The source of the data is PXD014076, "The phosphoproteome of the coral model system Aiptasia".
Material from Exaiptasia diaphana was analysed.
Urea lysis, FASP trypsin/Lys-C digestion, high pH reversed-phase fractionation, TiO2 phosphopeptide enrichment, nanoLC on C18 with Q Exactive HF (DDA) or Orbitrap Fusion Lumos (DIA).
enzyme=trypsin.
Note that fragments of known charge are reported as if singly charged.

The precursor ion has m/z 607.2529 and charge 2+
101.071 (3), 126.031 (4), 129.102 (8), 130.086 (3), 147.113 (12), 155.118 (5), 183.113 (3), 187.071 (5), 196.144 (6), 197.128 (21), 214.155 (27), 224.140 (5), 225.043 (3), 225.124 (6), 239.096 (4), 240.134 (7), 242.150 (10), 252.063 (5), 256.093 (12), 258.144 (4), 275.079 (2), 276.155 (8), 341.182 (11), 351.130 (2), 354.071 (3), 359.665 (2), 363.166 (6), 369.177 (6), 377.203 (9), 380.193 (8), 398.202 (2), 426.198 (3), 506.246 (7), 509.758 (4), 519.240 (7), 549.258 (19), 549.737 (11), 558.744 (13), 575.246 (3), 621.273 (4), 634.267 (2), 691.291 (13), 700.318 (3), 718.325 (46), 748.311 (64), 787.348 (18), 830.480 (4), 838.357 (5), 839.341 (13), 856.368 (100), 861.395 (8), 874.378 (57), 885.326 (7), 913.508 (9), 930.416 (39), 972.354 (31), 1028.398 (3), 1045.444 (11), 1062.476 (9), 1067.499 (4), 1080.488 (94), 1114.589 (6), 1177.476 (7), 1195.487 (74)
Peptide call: QLSS[Phospho]PDETEK [firm, 99%]
Formula: C46H77N12O24P
Monoisotopic mass: 1212.4911 Da
Precursor mass error: +0.1 ppm
Explained intensity: 30%
Bonds covered: 8 of 9
Protein: MADS-box domain-containing protein (A0A913X451)
Species: Exaiptasia diaphana
Precursor neutral mass: 1212.491 Da
Annotation: 874.38 y8-H3PO4+, 718.33 y6+, 972.35 y8+, 214.16 a2+, 787.35 y7-H3PO4+, 147.11 y1+, 242.15 b2+, 377.20 y3+, 129.10 y1-H2O+, 276.16 y2+, 506.25 y4+, 885.33 y7+, 225.12 b2-NH3+, 224.14 b2-H2O+, 258.14 y2-H2O+, 621.27 y5+, 130.09 y1-NH3+, 700.32 y6-H2O+, 101.07 a1+, 398.20 b4-H3PO4+, 359.67 y6++